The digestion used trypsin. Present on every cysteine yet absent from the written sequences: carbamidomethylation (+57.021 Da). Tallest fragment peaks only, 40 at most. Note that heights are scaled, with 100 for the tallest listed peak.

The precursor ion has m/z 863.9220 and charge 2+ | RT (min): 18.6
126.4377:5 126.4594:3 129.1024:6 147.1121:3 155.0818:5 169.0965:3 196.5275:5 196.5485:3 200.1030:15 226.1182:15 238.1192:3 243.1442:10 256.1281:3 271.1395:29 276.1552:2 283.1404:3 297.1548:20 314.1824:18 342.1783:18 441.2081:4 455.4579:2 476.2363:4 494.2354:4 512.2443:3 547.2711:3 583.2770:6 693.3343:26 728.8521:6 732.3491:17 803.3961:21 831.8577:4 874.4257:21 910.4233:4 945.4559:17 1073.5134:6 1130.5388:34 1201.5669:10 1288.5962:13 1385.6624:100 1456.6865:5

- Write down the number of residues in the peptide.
  22 residues long.

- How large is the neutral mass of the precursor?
  Computed: 1725.829 Da. Method: (m/z − 1.00728) × 2.

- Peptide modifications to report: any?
  No, none to report.

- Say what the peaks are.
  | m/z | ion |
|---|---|
| 147.11 | y1+ |
| 276.16 | y2+ |
| 476.24 | y4+ |
| 547.27 | y5+ |
| 732.35 | y8+ |
| 803.40 | y9+ |
| 874.43 | y10+ |
| 945.46 | y11+ |
| 1073.51 | y13+ |
| 1130.54 | y14+ |
| 1201.57 | y15+ |
| 1288.60 | y16+ |
| 1385.66 | y17+ |
| 693.33 | y17++ |
| 1456.69 | y18+ |
| 728.85 | y18++ |
| 200.10 | b3+ |
| 271.14 | b4+ |
| 342.18 | b5+ |
| 129.10 | y1-H2O+ |
| 243.14 | a4+ |
| 314.18 | a5+ |
| 169.10 | int AP |
| 238.12 | int APS-H2O |
| 256.13 | int APS |
| 441.21 | int PSAGGA |

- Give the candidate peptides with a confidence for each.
  GAAAAPSAGGAAAAGGAAAEEK
Conf.: 0.99
Other candidates: nothing close